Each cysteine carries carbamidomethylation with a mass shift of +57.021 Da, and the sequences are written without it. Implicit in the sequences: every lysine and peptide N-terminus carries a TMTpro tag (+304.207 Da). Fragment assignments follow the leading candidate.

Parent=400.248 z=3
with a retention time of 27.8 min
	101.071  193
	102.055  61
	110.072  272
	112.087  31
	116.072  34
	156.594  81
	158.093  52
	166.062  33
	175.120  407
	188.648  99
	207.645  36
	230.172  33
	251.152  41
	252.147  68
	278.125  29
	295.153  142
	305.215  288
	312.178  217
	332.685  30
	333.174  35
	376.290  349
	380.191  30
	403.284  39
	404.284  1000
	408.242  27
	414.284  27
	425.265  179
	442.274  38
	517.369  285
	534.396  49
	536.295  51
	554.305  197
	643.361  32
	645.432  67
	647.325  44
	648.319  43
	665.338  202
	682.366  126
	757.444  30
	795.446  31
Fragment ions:
y1 +R: 175.120
y2 +H: 312.178
y2 2+: 156.594
y3 +I: 425.265
y4 +E: 554.305
y5 +Q: 682.366
y6 +L: 795.446
b1 +V: 404.284
b2 +L: 517.369
b3 +Q: 645.432
y1-NH3: 158.093
y2-NH3: 295.153
y3-NH3: 408.242
y4-H2O: 536.295
y5-NH3: 665.338
y5-H2O 2+: 332.685
y5-NH3 2+: 333.174
b4-NH3: 757.444
a1: 376.290
internal-IH: 251.152
imm Q: 101.071
imm E: 102.055
imm H: 110.072
imm R-NH3: 112.087
cleaved tag: 305.215
Candidates, best first: {"VLQEIHR": "98%"}
Modifications: only the fixed ones | Intensity explained: 87% | Order taken from the database: none

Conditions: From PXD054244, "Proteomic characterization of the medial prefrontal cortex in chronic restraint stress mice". The biological material was derived from Mus musculus. The sample: material: medial prefrontal cortex. The sample was digested using trypsin. The experiment used Orbitrap Fusion Lumos as its mass spectrometer.